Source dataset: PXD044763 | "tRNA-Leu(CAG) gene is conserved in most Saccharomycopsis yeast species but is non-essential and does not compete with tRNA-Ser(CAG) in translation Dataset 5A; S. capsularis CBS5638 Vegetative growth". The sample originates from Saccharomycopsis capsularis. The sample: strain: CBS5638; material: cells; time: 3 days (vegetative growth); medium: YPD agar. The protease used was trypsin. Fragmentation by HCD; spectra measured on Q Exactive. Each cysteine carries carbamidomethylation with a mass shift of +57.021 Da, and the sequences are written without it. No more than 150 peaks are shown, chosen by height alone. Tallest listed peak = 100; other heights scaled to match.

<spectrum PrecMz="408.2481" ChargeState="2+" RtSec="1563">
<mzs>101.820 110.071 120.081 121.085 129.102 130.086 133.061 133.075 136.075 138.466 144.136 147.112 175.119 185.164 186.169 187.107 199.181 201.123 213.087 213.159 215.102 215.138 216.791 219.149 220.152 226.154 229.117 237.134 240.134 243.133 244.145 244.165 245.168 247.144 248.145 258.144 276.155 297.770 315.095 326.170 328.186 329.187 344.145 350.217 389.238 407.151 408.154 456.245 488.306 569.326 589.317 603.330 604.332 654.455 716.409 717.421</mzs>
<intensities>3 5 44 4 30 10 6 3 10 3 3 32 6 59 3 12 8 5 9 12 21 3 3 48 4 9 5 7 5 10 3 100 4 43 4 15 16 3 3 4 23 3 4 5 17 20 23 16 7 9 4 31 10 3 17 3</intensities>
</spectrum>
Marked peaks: 129.102 -> y1-H2O | 130.086 -> y1-NH3 | 147.112 -> y1 | 185.164 -> a2 | 186.169 -> a2 M+1 | 213.159 -> b2 | 258.144 -> y2-H2O | 276.155 -> y2 | 328.186 -> b3 | 329.187 -> b3 M+1 | 389.238 -> y3 | 488.306 -> y4 | 603.330 -> y5 | 604.332 -> y5 M+1
Best match: IVDVLEK
Probability: 95%
Alternatives: none close
Modified residues: none | Formula: C37H66N8O12 | Monoisotopic mass: 814.4800 Da | Precursor mass error: +2.0 ppm | Bond coverage: 5 of 6 | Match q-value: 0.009 | Source protein: Vps41 protein (DASC09_051140, A0AAV5QSQ1) | Location: 819-825 | Residues whose order the peaks leave open: I1-V2